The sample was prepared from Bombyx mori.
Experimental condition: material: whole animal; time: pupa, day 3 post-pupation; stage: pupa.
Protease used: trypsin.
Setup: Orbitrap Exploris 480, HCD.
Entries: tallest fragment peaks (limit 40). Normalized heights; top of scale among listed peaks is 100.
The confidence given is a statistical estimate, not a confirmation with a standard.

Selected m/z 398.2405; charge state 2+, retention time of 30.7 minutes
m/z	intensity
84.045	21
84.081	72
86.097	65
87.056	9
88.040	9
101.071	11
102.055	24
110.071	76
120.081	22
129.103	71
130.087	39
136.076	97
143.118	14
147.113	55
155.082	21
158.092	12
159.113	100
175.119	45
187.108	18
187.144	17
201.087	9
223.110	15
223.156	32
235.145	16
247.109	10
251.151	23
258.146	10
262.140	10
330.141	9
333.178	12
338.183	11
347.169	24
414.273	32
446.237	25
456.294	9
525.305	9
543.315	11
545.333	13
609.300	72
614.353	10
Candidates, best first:
- HILVADK (confidence 0.90)
- LHVIADK (confidence 0.10)
The fragments do not clearly separate these candidates.
PTMs: none | Precursor error: +1.8 ppm | Explained intensity: 41% | Protein match: tRNA (guanine-N(7)-)-methyltransferase non-catalytic subunit wuho (101742388, A0A8R1WLZ2) | Protein positions: 95-101 | Species: Bombyx mori | Measured neutral mass: 794.466 Da | Residues the ladder does not order: H1-I2, L3-V4
What each peak is, taking the likeliest candidate:
- imm(K-NH3), 84.081
- imm(L/I), 86.097
- imm(D), 88.040
- imm(H), 110.071
- y1-H2O, 129.103
- y1-NH3, 130.087
- y1, 147.113
- a2, 223.156
- b2, 251.151
- y2, 262.140
- y3, 333.178
- y5, 545.333